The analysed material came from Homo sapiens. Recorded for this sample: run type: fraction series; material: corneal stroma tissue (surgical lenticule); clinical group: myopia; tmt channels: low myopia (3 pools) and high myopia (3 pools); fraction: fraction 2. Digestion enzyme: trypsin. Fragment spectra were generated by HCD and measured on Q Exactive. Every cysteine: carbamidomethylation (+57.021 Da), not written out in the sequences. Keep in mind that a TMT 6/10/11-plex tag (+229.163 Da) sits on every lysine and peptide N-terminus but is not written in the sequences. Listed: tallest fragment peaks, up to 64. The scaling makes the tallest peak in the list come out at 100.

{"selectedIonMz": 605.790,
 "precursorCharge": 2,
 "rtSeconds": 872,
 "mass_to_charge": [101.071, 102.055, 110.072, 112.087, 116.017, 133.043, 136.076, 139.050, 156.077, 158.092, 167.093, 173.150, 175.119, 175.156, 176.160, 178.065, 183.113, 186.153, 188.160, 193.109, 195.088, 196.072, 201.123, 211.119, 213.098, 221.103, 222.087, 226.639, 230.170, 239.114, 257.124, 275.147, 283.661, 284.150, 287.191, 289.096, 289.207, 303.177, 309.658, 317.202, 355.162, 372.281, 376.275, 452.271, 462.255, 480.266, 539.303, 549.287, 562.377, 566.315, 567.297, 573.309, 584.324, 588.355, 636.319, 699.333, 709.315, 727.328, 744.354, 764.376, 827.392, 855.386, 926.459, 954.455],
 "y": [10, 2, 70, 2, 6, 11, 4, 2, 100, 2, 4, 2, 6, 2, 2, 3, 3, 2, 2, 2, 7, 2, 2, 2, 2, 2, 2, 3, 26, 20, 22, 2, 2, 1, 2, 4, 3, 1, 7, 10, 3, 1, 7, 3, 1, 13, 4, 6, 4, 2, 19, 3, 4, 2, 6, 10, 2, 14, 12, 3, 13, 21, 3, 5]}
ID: SYSCQVTH [0.99]
Modified residues: only the fixed ones
Theoretical neutral mass: 1209.5651 Da
Neutral mass: 1209.565 Da
Peak annotations: 101.071 [Q immonium], 110.072 [H immonium], 133.043 [C(cam) immonium], 136.076 [Y immonium], 156.077 [y1+], 183.113 [int. VT-H2O], 201.123 [int. VT], 230.170 [whole tag], 239.114 [y2-H2O+], 257.124 [y2+], 289.096 [int. CQ], 289.207 [a1+], 317.202 [b1+], 452.271 [a2+], 462.255 [b2-H2O+], 480.266 [b2+], 539.303 [a3+], 549.287 [b3-H2O+], 567.297 [b3+], 699.333 [a4+], 709.315 [b4-H2O+], 727.328 [b4+], 827.392 [a5+], 855.386 [b5+], 926.459 [a6+], 954.455 [b6+]